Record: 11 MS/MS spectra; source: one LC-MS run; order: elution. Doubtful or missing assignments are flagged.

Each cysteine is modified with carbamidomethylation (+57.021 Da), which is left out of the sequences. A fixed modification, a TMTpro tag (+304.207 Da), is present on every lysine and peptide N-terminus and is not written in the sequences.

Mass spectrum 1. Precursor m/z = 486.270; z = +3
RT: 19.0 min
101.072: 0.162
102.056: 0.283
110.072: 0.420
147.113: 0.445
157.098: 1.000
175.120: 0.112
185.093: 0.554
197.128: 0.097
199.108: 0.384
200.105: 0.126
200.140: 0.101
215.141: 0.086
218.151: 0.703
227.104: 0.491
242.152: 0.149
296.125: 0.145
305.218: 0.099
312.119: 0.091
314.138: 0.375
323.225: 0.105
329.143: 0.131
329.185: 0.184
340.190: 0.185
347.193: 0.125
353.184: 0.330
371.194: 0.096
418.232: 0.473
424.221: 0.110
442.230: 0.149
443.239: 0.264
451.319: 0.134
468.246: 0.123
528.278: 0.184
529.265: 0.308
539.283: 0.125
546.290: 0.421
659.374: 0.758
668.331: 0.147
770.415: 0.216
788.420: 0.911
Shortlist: unassigned
Observed mass: 1455.788 Da

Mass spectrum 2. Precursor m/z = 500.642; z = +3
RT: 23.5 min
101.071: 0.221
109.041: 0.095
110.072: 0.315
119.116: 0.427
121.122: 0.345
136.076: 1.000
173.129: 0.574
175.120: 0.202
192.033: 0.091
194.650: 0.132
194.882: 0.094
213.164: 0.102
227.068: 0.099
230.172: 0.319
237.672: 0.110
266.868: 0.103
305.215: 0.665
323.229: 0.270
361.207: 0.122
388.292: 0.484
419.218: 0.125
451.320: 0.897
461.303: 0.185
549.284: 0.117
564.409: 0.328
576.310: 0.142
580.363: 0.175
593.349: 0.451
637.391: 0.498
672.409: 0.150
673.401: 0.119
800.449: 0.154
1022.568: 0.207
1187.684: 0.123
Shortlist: none found
Observed mass: 1498.904 Da

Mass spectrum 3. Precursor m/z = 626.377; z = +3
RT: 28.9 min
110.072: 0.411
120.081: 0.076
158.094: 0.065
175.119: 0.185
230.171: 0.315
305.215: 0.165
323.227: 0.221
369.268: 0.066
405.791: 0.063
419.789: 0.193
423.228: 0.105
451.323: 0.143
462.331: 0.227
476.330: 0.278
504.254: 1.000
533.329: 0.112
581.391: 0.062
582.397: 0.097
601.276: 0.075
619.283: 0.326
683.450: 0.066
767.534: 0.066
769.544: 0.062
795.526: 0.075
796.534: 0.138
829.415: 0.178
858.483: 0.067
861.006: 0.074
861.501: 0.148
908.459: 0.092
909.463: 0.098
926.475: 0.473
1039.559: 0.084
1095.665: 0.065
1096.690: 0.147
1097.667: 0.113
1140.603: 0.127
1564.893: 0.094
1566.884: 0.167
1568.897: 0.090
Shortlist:
1. KTMTQGNGK | 50%
Observed mass: 1876.109 Da
Labelled peaks: intact tag (305.22) | b(1)++ (369.27) | b(2)++ (419.79) | y(1)+ (451.32) | y(7)+ (1039.56) | y(8)+ (1140.60)

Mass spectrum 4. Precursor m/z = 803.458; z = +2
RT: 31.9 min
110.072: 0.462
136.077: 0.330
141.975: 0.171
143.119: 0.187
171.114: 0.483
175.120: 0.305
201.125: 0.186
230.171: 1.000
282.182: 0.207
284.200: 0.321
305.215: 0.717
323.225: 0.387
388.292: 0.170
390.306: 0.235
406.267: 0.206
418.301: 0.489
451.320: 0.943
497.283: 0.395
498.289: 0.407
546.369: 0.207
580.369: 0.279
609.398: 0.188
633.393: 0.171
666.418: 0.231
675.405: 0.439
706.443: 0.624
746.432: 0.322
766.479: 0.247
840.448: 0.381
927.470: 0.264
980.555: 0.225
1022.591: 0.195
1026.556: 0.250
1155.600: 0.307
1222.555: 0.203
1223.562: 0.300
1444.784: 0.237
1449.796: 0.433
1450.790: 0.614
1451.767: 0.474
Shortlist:
1. TGFTESVEK | 80%
Observed mass: 1604.901 Da
Labelled peaks: intact tag (305.22) | b(1)+ (406.27) | y(1)+ (451.32) | y(2)+ (580.37) | y(4)+ (766.48) | b(5)+ (840.45) | b(6)+ (927.47) | b(7)+ (1026.56) | b(8)+ (1155.60)

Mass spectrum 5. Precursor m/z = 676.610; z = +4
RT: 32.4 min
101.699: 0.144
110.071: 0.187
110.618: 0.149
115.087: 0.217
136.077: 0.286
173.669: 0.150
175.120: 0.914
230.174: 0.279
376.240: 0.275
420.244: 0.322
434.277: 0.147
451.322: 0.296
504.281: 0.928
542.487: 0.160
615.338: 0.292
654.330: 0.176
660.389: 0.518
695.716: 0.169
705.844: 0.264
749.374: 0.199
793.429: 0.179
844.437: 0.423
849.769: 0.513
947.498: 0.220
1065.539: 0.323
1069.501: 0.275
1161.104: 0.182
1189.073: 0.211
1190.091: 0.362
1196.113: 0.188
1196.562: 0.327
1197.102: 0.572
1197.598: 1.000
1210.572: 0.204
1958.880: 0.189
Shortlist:
1. DAYRPTTDADKIEDEVTR | 90%
PTMs: only the fixed ones; Matched intensity: 29%; Protein: Microtubule-actin cross-linking factor 1, isoforms 6/7 (Macf1, Q69ZZ9); Protein's organism: Mus musculus; Observed mass: 2702.411 Da
Labelled peaks: Y immonium (136.08) | y(1)+ (175.12) | b(1)+ (420.24) | y(4)+ (504.28) | b(13)+++ (695.72) | b(10)++ (705.84) | b(4)-NH3+ (793.43) | y(14)++ (947.50)

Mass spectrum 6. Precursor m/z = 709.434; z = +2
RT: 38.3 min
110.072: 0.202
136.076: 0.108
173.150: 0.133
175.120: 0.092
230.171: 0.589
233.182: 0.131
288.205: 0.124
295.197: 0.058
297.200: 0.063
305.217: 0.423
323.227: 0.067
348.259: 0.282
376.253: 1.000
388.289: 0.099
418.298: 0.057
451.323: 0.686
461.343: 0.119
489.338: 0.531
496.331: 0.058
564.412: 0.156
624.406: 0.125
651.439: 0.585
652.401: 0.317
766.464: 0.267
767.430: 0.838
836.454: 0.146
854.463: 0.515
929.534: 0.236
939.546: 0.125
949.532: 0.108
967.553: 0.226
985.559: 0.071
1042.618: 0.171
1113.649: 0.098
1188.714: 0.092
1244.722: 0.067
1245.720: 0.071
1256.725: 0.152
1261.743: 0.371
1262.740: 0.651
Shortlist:
1. IYADSLK | 70%
Observed mass: 1416.853 Da
Labelled peaks: Y immonium (136.08) | intact tag (305.22) | b(1)+ (418.30) | y(1)+ (451.32) | y(2)+ (564.41) | a(3)+ (624.41) | y(3)+ (651.44) | b(3)+ (652.40) | y(4)+ (766.46) | b(4)+ (767.43) | b(5)-H2O+ (836.45) | b(5)+ (854.46) | a(6)+ (939.55) | b(6)-H2O+ (949.53) | b(6)+ (967.55)

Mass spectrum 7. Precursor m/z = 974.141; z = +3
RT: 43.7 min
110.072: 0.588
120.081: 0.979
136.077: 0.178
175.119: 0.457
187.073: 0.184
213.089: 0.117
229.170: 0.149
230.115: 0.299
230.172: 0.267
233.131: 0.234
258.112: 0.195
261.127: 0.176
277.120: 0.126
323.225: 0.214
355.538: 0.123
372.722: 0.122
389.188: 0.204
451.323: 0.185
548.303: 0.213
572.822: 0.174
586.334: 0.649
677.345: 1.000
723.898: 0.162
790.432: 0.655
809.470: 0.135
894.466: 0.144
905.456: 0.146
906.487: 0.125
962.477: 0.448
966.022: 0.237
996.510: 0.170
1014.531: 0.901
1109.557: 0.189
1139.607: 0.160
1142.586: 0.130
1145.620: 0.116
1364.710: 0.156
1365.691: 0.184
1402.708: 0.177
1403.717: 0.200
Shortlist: unidentified
Observed mass: 2919.401 Da

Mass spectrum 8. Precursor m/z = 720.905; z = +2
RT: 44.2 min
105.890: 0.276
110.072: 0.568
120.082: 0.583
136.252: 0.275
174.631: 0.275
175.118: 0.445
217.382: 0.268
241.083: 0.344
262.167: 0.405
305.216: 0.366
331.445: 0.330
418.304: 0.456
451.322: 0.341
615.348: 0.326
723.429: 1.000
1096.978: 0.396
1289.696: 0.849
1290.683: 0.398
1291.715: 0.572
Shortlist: not identified
Observed mass: 1439.795 Da

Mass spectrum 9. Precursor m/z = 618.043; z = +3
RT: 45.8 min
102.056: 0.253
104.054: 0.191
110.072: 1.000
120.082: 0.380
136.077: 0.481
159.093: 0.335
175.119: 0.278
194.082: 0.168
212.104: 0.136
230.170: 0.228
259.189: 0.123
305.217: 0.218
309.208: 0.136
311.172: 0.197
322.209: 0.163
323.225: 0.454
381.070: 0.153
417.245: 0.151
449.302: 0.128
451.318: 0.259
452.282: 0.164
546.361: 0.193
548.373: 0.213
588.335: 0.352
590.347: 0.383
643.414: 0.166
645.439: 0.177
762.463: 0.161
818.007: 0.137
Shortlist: no confident match
Observed mass: 1851.107 Da

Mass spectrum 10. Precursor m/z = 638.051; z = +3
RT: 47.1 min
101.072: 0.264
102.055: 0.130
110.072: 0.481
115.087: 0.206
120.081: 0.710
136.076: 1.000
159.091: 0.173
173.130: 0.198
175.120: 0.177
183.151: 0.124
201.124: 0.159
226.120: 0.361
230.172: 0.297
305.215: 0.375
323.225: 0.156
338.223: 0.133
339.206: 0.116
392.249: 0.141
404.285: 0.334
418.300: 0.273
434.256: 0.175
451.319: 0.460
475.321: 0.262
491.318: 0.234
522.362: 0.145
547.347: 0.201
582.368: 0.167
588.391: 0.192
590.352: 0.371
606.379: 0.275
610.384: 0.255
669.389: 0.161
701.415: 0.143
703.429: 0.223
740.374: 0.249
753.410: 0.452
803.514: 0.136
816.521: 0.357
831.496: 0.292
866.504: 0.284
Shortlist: no peptide assigned
Observed mass: 1911.131 Da

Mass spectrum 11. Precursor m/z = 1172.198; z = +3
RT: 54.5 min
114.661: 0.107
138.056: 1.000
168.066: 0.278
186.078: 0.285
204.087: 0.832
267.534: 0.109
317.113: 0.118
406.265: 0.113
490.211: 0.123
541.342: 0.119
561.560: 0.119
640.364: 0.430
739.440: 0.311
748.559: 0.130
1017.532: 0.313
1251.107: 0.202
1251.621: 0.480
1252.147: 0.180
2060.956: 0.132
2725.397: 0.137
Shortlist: not identified
Observed mass: 3513.572 Da

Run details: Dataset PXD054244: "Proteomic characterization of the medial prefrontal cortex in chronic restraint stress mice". Organism: Mus musculus. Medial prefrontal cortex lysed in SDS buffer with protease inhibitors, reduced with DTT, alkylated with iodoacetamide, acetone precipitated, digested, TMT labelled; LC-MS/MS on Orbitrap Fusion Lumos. Conditions of this sample: material: medial prefrontal cortex. The protease here was trypsin. MS used: Orbitrap Fusion Lumos.